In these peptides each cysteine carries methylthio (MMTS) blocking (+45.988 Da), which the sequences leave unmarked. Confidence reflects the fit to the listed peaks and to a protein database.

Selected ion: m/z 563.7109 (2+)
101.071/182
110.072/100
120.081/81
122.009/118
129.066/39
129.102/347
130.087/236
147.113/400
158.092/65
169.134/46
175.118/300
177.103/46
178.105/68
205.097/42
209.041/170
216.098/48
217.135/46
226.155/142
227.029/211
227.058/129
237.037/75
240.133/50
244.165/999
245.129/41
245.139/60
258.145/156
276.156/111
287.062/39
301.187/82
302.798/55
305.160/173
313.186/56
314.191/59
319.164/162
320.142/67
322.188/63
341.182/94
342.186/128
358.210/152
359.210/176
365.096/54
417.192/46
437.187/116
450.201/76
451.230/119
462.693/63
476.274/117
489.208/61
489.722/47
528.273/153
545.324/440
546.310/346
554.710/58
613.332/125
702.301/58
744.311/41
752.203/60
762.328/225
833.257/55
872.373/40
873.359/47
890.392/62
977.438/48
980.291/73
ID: CSQCHTVEK
How sure: 0.99
Lower-ranked matches: none in contention
Mods: only the fixed ones; Chemical formula: C42H71N13O15S4; Calculated mass: 1125.4075 Da; Precursor mass error: -0.3 ppm; Share of listed intensity explained: 36%; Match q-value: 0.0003
What each peak is: 147.113 [y1], 129.102 [y1-18], 130.087 [y1-17], 762.328 [y6], 101.071 [imm. Q], 209.041 [a2], 258.145 [y2-18], 613.332 [y5], 122.009 [a1], 476.274 [y4], 437.187 [y7-17^2], 276.156 [y2], 110.072 [imm. H], 237.037 [b2], 890.392 [y7], 489.208 [y8^2], 752.203 [b6], 554.710 [parent-18^2], 833.257 [b7-18], 365.096 [b3], 873.359 [y7-17], 744.311 [y6-18], 872.373 [y7-18]

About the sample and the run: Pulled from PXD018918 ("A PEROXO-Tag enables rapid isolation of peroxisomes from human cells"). Sample origin: Homo sapiens. Experimental condition: strain: HEK293T; material: whole-cell lysate; extract: none (whole-cell digest); pool: Control-PEROXO and HA-PEROXO cells combined, high pH fractionated. Digested with trypsin. These spectra were measured on Q Exactive HF-X.